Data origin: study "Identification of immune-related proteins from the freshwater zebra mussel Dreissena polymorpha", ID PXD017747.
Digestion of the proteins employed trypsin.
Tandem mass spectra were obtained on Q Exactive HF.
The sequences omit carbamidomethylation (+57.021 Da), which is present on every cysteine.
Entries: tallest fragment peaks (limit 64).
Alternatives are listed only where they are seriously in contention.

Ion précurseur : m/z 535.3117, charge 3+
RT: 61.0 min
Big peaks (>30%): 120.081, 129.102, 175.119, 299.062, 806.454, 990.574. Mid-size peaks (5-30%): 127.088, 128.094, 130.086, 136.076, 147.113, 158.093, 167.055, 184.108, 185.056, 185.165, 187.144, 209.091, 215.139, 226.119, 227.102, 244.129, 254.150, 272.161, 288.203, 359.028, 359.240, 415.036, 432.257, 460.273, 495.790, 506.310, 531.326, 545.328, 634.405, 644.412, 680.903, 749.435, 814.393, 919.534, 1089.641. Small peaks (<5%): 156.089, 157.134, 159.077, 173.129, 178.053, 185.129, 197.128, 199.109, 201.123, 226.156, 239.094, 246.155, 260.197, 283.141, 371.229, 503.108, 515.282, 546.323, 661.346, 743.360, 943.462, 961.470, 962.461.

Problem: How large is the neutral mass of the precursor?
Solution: The neutral mass is 1602.913 Da, from (m/z − 1.00728) × 3.

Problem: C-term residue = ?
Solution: Arginine, R.

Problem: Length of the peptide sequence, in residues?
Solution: Residues: 15.

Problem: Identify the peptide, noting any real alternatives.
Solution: DKGTIVALGDKFLAR 0.98

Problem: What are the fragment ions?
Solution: 120.081 -> imm F | 157.134 -> int(AL-CO) | 158.093 -> y(1)-NH3 | 159.077 -> int(GT) | 175.119 -> y(1) | 185.129 -> int(AL) | 187.144 -> int(TI-CO) | 197.128 -> int(TI-H2O) | 215.139 -> int(TI) | 226.119 -> b(2)-H2O | 227.102 -> b(2)-NH3 | 244.129 -> b(2) | 246.155 -> y(2) | 254.150 -> int(GTI-H2O) | 272.161 -> int(GTI) | 283.141 -> b(3)-H2O | 359.240 -> y(3) | 371.229 -> int(GTIV) | 460.273 -> y(8)++ | 495.790 -> y(9)++ | 506.310 -> y(4) | 515.282 -> b(5) | 545.328 -> y(10)++ | 634.405 -> y(5) | 680.903 -> y(13)++ | 749.435 -> y(6) | 806.454 -> y(7) | 919.534 -> y(8) | 990.574 -> y(9) | 1089.641 -> y(10)

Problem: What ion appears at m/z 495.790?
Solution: Peak m/z 495.790 -> y(9)++: the last 9 residues (ALGDKFLAR), charge 2+.

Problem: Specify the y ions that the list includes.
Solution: y1, y2, y3, y4, y5, y6, y7, y8, y9, y10 and y13.

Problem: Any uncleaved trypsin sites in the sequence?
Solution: 2, located after K2 and K11.

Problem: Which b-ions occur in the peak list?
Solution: b2 and b5.